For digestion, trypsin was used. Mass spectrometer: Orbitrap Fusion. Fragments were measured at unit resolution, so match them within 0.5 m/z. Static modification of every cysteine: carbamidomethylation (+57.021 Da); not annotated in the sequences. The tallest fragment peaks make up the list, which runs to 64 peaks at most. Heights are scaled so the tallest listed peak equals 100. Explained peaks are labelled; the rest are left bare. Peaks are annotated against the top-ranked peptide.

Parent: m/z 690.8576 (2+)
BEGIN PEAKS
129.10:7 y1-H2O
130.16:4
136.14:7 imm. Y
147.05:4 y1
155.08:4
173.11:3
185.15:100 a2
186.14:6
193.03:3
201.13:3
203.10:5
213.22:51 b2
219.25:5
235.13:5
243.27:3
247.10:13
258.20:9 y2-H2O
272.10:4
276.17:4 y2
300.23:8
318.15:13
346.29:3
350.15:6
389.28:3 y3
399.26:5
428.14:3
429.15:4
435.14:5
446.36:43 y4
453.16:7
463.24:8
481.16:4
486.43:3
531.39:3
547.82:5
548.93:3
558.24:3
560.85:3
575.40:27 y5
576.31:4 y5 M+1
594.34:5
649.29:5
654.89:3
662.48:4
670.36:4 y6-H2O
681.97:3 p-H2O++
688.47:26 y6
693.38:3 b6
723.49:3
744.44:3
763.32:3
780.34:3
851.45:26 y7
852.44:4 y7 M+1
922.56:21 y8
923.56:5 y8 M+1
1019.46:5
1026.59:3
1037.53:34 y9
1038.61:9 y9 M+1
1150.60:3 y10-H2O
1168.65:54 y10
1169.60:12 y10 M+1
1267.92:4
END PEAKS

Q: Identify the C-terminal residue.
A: Lysine (K).

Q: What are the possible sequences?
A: LVMDAYLEGLEK (confidence 99%)

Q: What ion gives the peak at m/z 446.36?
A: m/z 446.36 is y4: the last 4 residues (GLEK), charge 1+.